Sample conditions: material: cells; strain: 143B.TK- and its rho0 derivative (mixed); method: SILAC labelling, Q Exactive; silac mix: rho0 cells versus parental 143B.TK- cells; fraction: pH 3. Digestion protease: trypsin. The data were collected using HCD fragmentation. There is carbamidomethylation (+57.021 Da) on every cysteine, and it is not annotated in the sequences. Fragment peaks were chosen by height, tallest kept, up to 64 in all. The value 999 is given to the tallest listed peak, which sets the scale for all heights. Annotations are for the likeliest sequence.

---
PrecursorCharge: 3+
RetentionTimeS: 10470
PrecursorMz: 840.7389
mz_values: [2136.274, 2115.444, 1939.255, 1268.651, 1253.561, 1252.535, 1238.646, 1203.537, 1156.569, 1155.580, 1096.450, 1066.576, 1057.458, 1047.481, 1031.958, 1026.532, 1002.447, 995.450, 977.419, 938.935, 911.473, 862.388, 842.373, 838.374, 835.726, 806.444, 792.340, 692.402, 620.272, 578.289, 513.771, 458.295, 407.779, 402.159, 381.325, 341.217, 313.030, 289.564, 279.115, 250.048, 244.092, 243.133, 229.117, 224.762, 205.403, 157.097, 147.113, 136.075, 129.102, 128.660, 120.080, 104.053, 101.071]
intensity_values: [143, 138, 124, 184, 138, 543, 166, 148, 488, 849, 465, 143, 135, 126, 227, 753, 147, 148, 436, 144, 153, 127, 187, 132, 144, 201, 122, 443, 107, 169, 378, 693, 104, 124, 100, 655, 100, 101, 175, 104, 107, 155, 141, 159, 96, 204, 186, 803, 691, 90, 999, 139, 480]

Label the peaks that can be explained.
101.071: Q immonium
120.080: F immonium
129.102: a1
136.075: Y immonium
147.113: y1
157.097: b1
243.133: int IE
458.295: y4
513.771: y9^2
578.289: y10^2
692.402: y6
806.444: y7
862.388: b7
977.419: b8
1026.532: y9
1031.958: b17^2
1155.580: y10
1252.535: b10
1268.651: y11

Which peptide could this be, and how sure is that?
[Carbamyl]-IDDFKAEDFQIEGYNPHPTIK
Est. probability: 99%

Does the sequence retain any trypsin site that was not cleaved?
1; cleavage was missed after K5.